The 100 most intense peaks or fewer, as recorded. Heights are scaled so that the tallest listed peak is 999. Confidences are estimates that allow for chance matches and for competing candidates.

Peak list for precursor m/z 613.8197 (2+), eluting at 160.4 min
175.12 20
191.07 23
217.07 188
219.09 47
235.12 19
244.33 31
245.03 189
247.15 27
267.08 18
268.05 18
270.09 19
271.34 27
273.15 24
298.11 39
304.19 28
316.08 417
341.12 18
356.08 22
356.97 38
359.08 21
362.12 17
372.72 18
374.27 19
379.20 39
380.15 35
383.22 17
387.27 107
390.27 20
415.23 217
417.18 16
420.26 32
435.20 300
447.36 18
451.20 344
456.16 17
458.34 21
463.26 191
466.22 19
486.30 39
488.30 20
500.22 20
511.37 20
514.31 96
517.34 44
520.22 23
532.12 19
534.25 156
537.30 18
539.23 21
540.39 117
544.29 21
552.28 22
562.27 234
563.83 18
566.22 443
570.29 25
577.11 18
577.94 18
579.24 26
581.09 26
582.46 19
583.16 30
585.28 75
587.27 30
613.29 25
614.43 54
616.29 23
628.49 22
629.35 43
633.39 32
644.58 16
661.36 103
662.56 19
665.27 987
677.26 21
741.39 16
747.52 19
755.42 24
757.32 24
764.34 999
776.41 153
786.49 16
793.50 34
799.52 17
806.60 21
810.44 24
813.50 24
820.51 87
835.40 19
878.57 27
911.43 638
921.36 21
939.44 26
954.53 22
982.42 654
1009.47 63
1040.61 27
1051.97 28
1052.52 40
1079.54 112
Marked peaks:
175.12	y1 +R
304.19	y2 +E
451.20	y3 +F
566.22	y4 +D
665.27	y5 +V
764.34	y6 +V
911.43	y7 +F
982.42	y8 +A
1079.54	y9 +P
540.39	y9 2+
245.03	b2 +FP
316.08	b3 +A
463.26	b4 +F
562.27	b5 +V
661.36	b6 +V
776.41	b7 +D
1052.52	b9 +FE
298.11	b3-H2O
544.29	b5-H2O
217.07	a2
435.20	a4
534.25	a5
633.39	a6
Rank 1: FPAFVVDFER (prob. 99%)
PTMs: none
Chemical formula: C60H83N13O15
Precursor mass error: +9.5 ppm
Bond coverage: 9 of 9
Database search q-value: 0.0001
Observed mass: 1225.625 Da

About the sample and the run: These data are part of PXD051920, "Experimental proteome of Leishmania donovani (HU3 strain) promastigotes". The sample was obtained from Leishmania donovani. Sample details: strain: HU3; material: promastigote cells; time: mid-logarithmic growth phase; medium: RPMI with 10% fetal bovine serum and hemin. Protein digestion was performed with trypsin. Instrument used: LTQ Orbitrap Velos. MS2 resolution: low (0.5 m/z tolerance).